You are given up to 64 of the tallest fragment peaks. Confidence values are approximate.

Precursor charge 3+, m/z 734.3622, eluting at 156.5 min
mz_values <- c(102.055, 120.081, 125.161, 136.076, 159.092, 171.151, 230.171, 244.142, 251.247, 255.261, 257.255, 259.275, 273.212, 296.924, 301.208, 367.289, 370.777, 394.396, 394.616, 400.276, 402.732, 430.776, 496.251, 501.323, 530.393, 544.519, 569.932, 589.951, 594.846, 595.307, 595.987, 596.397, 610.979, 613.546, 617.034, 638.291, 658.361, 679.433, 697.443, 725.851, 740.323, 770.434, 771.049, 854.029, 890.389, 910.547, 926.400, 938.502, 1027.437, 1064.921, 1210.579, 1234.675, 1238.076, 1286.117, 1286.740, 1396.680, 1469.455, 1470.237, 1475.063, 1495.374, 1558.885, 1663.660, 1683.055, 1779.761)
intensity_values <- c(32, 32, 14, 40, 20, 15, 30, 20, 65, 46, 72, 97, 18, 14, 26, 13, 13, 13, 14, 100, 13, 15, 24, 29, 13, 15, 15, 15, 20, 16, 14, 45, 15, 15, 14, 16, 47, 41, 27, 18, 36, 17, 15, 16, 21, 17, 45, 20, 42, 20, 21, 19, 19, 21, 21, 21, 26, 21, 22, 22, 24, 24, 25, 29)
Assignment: (tmt)-AVPVTEANYTWEDFSSR 99%
Calculated monoisotopic mass: 2200.0640 Da; Explained intensity: 32%; Bond coverage: 7 of 16; Protein match: Uncharacterized protein (AM593_08280, A0A3L5TT80); Protein's organism: Mytilus galloprovincialis
Identified fragments: 400.276 [b2]; 926.400 [y7]; 596.397 [b4]; 679.433 [b5-H2O]; 136.076 [immonium Y]; 740.323 [y6]; 120.081 [immonium F]; 102.055 [immonium E]; 230.171 [intact tag]; 697.443 [b5]; 301.208 [b1]; 496.251 [y4]; 244.142 [y2-H2O]; 159.092 [immonium W]; 273.212 [a1]

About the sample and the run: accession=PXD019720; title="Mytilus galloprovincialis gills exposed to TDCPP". The sample was taken from Mytilus galloprovincialis. Conditions of this sample: run type: fraction series; material: gills; mixed conditions: control, solvent control (acetone) and TDCPP 10 µg/L at 7 and 28 days; extract: high pH reversed-phase peptide fraction; fraction: fraction 4. The proteins were cleaved with trypsin. Instrument used: LTQ Orbitrap Elite.